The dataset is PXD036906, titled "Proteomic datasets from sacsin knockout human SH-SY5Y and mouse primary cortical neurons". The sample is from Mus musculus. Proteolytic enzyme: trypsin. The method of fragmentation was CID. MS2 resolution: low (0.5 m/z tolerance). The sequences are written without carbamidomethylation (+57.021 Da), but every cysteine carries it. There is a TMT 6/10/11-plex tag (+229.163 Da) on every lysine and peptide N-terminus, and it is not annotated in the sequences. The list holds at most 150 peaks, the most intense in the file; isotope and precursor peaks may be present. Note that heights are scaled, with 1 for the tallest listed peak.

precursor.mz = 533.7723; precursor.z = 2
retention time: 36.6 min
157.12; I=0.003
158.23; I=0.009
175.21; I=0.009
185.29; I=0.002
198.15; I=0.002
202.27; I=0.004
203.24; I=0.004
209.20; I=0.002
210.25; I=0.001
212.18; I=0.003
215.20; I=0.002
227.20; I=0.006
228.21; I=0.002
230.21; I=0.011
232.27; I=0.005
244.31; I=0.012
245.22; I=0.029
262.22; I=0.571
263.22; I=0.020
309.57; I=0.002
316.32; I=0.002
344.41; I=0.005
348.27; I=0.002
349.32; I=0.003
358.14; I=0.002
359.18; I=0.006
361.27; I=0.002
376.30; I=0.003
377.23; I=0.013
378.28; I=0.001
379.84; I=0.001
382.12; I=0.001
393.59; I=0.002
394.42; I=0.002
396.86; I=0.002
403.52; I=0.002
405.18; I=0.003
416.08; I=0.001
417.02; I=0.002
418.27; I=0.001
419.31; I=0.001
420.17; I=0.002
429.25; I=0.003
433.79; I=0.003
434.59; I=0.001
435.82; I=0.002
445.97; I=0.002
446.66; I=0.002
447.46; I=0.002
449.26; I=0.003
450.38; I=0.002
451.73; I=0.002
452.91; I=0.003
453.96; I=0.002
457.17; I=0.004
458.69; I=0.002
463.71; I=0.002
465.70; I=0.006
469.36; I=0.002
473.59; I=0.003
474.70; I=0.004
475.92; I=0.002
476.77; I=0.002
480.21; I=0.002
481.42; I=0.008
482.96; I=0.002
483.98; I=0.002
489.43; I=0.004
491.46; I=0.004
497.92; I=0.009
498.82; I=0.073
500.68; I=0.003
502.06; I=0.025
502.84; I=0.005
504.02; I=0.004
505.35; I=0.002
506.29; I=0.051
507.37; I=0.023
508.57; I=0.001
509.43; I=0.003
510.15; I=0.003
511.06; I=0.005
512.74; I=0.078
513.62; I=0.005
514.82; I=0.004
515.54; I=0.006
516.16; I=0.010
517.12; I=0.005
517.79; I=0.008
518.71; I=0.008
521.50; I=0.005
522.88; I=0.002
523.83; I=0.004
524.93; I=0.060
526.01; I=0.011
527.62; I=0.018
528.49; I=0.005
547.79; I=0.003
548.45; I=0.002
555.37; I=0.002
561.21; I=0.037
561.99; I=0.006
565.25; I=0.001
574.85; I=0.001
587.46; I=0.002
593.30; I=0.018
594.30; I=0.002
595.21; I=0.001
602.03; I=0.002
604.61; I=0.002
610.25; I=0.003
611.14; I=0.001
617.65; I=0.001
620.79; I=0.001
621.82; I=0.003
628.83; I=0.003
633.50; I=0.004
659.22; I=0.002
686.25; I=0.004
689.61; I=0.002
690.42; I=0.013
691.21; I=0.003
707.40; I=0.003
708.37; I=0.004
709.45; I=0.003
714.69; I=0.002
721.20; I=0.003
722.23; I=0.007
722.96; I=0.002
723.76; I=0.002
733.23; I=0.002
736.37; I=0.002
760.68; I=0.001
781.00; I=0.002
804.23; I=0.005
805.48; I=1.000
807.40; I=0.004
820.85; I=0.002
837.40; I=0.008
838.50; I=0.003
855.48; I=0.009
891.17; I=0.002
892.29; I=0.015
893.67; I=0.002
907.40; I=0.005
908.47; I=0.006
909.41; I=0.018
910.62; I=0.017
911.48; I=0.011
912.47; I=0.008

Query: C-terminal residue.
Arginine, symbol R.

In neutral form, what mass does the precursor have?
Take the m/z, subtract 1.00728, multiply what remains by 2, and you get 1065.530 Da.

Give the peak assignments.
262.22	y2 +SR
561.21	y5 +SPD
506.29	b2 +FE
805.48	b5 +SPD
245.22	y2-NH3
524.93	prec-H2O++
507.37	b2 13C

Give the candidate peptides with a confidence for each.
FESPDSR
How sure: confident

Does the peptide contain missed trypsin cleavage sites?
No missed sites.

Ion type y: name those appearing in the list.
y2 and y5.

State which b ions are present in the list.
b2 and b5.

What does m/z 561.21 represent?
m/z 561.21 is labelled y5, which refers to the last 5 residues (SPDSR), charge 1+.